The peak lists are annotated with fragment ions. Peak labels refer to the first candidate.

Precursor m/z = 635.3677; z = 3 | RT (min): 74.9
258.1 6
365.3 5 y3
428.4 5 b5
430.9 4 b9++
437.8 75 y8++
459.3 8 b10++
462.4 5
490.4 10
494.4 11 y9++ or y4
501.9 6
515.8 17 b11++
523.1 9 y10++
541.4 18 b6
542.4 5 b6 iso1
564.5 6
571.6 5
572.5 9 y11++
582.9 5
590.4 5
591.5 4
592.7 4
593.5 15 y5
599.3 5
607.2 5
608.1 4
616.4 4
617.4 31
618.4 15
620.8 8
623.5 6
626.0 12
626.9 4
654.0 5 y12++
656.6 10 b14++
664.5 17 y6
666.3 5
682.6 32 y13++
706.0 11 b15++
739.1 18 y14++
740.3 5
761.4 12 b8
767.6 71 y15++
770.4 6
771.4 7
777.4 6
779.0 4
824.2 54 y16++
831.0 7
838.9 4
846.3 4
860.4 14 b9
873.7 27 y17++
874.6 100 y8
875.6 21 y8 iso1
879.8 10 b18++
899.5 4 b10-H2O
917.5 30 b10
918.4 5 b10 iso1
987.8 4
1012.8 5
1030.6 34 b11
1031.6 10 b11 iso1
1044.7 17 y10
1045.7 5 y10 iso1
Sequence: SAVIGLGYVGLPLAVEFAK
Chance of being right: 0.99
Alternative assignments: -
Chemical formula: C91H146N20O24; Error: -0.3 ppm; Bonds covered: 15 of 18; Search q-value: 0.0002

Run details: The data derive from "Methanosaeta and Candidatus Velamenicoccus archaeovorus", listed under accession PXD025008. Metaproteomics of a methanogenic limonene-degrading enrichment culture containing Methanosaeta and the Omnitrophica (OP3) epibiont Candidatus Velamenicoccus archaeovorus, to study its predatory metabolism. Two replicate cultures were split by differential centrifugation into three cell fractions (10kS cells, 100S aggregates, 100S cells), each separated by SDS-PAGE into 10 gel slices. Recorded for this sample: run type: fraction series; organism: Methanosaeta and Candidatus Velamenicoccus archaeovorus (enrichment culture); material: cells; medium: methanogenic medium with limonene as carbon source; extract: 10 000 S pellet (10kS cells); fraction: gel slice 02. The protein sample was treated with trypsin for digestion. Acquisition: CID on LTQ Orbitrap Velos. Fragment masses are of low resolution, good to about 0.5 m/z.